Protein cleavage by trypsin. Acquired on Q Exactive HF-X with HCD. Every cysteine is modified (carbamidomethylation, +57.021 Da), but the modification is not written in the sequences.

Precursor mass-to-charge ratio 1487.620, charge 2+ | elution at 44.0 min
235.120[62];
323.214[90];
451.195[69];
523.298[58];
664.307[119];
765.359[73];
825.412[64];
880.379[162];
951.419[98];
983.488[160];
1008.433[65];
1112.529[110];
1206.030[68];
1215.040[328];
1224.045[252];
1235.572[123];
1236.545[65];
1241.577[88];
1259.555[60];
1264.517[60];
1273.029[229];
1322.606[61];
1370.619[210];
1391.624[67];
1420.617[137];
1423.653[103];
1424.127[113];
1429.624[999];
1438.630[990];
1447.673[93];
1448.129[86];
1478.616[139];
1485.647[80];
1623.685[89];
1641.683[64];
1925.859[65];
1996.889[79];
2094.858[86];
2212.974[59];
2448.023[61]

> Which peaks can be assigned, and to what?
y3 +AAR[Label:13C(6)] (323.21); y5 +AE (523.30); y8 +SSQ (825.41); y10 +GT (983.49); y11 +E (1112.53); y12 +E (1241.58); y13 +E (1370.62); y14 +D (1485.65); y21 (2094.86); y24 +HTD (2448.02); y25 2+ +P (1273.03); b7 (664.31); b8 +T (765.36); b9 +D (880.38); b10 +A (951.42); b11 +G (1008.43); b14 +GGL (1235.57); b15 +S (1322.61); y16-H3PO4 (1641.68); y20-H3PO4 (1925.86); y21-H3PO4 (1996.89); y23-H3PO4 (2212.97); y25-H3PO4 2+ (1224.05); y25-NH3 2+ (1264.52); y26-H3PO4 2+ (1259.56); b16-H3PO4 (1391.62); prec-H3PO4 2+ (1438.63); prec-H2O 2+ (1478.62); int. PH (235.12); int. PHTD (451.20)

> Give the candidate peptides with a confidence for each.
  SEAAAPHTDAGGGLSS[Phospho]DEEEGTSSQAEAAR[Label:13C(6)], probability 95%

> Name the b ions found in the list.
b7, b8, b9, b10, b11, b14 and b15.

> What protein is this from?
DNA repair protein complementing XP-C cells (XPC, Q01831), residues 869 to 898.

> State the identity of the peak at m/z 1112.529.
The ion y11 accounts for m/z 1112.529: the last 11 residues (EGTSSQAEAAR), charge 1+.